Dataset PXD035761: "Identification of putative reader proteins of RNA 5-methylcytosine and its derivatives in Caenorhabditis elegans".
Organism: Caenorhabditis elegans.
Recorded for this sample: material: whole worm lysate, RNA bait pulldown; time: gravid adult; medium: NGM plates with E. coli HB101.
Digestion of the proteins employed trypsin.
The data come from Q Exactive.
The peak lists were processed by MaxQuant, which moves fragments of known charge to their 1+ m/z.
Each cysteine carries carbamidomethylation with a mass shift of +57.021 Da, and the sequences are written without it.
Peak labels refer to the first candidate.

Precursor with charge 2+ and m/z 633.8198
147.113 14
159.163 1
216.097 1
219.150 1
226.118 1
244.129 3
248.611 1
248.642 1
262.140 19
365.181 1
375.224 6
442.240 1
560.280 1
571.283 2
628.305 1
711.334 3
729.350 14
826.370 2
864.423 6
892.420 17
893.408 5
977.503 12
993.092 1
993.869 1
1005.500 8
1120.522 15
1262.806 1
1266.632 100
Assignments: 147.113 -> y1 | 262.140 -> y2 | 375.224 -> y3 | 442.240 -> b4 | 571.283 -> b5 | 628.305 -> b6 | 729.350 -> b7 | 365.181 -> b7++ | 892.420 -> b8 | 1005.500 -> b9 | 1120.522 -> b10 | 244.129 -> y2-H2O | 864.423 -> a8 | 977.503 -> a9 | 1266.632 -> parent
Best candidate: RDAVEGTYIDK [near certain, 99%]
Mods: none | Error: -0.1 ppm | Cleavages seen: 7 of 10 | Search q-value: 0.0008 | Protein match: Small ribosomal subunit protein uS17 (rps-11, Q20206) | Location: 45-55 | Organism: Caenorhabditis elegans | Residues the ladder does not order: R1-V4